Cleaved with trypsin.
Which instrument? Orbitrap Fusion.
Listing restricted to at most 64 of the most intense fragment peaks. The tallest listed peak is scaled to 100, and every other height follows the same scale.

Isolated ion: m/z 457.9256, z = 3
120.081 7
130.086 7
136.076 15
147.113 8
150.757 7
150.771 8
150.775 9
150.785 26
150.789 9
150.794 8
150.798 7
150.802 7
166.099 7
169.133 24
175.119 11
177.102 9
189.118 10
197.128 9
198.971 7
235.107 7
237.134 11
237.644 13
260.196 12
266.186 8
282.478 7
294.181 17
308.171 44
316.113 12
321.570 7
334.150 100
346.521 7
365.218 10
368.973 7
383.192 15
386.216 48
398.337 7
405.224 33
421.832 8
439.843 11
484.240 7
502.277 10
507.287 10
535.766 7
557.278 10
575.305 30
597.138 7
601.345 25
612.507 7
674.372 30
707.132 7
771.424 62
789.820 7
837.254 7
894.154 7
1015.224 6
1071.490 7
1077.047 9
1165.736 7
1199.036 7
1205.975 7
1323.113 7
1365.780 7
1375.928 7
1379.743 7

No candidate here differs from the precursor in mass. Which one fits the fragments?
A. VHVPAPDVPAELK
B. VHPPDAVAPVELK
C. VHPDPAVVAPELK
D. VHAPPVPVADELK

Candidate D, VHAPPVPVADELK. b and y ions matched: 6 for A, 3 for B, 3 for C and 11 for D.

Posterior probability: 99%
Assignments:
| m/z | ion |
|---|---|
| 130.086 | y1-NH3 |
| 147.113 | y1 |
| 237.134 | b2 |
| 260.196 | y2 |
| 294.181 | int. PPV |
| 308.171 | b3 |
| 316.113 | int. ADE |
| 365.218 | int. APPV |
| 383.192 | int. PVAD |
| 386.216 | y7²⁺ |
| 405.224 | b4 |
| 502.277 | b5 |
| 575.305 | y5 |
| 601.345 | b6 |
| 674.372 | y6 |
| 771.424 | y7 |